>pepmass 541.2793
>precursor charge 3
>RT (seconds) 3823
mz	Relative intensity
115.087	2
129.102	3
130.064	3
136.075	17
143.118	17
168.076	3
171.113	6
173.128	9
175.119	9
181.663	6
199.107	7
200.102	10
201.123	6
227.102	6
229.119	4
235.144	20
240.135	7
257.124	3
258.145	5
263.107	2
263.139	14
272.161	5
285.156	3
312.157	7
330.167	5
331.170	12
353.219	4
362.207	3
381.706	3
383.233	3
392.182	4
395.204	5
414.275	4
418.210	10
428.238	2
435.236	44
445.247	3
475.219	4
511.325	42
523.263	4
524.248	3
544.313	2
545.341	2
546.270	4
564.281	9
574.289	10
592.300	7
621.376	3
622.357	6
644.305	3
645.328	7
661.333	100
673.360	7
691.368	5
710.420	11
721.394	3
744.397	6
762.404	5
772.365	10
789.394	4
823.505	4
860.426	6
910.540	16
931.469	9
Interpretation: VYVETVAAQPEPYR (99%)
Chemical formula: C74H112N18O23
Theoretical neutral mass: 1620.8148 Da
Bond coverage: 10 of 13
Protein match: Uncharacterized HTH-type transcriptional regulator Rv0472c (Rv0472c, P9WMD9)
Residues: 108-121
Organism: Mycobacterium tuberculosis
Order not shown by the fragments: V1-Y2, E4-T5, P12-Y13
Matched peaks: 136.075 [imm(Y)], 143.118 [int VA-CO], 171.113 [int VA], 173.128 [int TV-CO], 175.119 [y1], 199.107 [int PE-CO], 200.102 [int AQ], 201.123 [int TV], 227.102 [int PE], 229.119 [int VE], 235.144 [a2], 263.139 [b2], 272.161 [int TVA], 312.157 [int VET-H2O], 330.167 [int VET], 331.170 [y5^2], 362.207 [b3], 392.182 [int YVE], 395.204 [y6^2], 418.210 [y3-NH3], 435.236 [y3], 546.270 [y4-H2O], 564.281 [y4], 574.289 [b5-H2O], 592.300 [b5], 644.305 [y5-NH3], 661.333 [y5], 673.360 [b6-H2O], 691.368 [b6], 744.397 [b7-H2O], 762.404 [b7], 772.365 [y6-NH3], 789.394 [y6], 860.426 [y7], 931.469 [y8]

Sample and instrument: The sample comes from Mycobacterium tuberculosis H37Rv. Proteins were cut into peptides with trypsin. Measured on Orbitrap Eclipse.